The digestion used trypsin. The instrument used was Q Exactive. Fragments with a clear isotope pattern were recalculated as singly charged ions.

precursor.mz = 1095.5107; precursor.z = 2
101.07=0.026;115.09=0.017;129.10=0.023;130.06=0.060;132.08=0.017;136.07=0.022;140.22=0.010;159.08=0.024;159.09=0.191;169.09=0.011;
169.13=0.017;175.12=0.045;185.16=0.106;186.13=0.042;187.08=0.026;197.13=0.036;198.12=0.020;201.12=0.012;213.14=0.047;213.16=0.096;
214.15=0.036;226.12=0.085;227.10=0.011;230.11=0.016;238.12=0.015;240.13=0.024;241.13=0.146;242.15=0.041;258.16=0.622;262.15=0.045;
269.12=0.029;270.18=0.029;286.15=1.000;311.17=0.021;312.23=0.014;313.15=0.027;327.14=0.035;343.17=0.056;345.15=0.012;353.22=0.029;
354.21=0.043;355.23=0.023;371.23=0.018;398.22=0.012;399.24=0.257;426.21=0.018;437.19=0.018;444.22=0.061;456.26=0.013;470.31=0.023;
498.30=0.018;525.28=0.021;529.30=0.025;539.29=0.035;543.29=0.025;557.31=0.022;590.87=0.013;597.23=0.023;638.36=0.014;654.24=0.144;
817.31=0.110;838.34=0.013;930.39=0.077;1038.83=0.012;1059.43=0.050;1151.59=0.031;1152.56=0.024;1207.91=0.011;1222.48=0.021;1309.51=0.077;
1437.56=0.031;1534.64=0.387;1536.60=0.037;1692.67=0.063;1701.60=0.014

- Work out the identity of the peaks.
  286.15 = b2; 258.16 = a2; 1534.64 = y12; 399.24 = b3; 159.09 = imm. W; 654.24 = y5; 817.31 = y6; 185.16 = VI-CO internal; 213.16 = VI internal; 226.12 = PQ internal; 930.39 = y7; 1059.43 = y8; 175.12 = y1; 270.18 = IVG internal; 313.15 = PQS internal; 101.07 = imm. Q; 159.08 = GT internal; 470.31 = a4; 597.23 = y4; 136.07 = imm. Y; 498.30 = b4; 437.19 = y3; 371.23 = IVGT internal; 312.23 = VIV internal; 638.36 = b6-H2O; 838.34 = y14-NH3++

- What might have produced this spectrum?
  1. WVIVGTPQSYEIYGC[+57.0215]MMR (confidence 99%)